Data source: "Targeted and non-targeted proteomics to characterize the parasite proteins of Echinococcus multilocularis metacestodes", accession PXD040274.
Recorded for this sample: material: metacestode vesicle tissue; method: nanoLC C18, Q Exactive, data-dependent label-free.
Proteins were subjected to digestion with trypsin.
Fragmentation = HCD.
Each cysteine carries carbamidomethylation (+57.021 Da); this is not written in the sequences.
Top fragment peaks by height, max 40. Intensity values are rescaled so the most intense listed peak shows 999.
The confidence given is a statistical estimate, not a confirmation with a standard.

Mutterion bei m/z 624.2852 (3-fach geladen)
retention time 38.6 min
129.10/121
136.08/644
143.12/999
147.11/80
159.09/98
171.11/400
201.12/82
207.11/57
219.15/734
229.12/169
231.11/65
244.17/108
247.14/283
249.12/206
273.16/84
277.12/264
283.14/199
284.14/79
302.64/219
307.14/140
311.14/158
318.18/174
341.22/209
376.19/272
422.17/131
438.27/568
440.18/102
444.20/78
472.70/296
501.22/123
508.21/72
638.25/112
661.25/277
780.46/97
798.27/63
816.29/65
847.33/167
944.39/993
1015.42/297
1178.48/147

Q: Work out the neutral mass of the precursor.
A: Evaluating 3 × (m/z − 1.00728) gives 1869.834 Da.

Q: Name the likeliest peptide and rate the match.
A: {"AVFVEFYAPWCGHCK": "secure"}

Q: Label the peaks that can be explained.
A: y1 (147.11); y2 (307.14); y3 (444.20); y4 (501.22); y5 (661.25); y6 (847.33); y7 (944.39); y7^2 (472.70); y8 (1015.42); y8^2 (508.21); y9 (1178.48); b2 (171.11); b3 (318.18); y1-H2O (129.10); a2 (143.12); int. VE-CO (201.12); int. VF-CO (219.15); int. VE (229.12); int. VF (247.14); int. EF-CO (249.12); int. EF (277.12); int. FY-CO (283.14); int. PW (284.14); int. FY (311.14); int. FVE (376.19); int. EFY-H2O (422.17); int. EFY (440.18); int. PWCGH (638.25); immonium Y (136.08); immonium W (159.09)

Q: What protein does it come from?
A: Protein disulfide-isomerase (EmuJ_000094600, A0A087VY02), residues 383 to 397.

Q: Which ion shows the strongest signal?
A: The signal at m/z 143.12 is annotated a2: the first 2 residues (AV), charge 1+, minus CO.

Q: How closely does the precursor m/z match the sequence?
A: The m/z calculates to 624.2850, so the error is +0.4 ppm.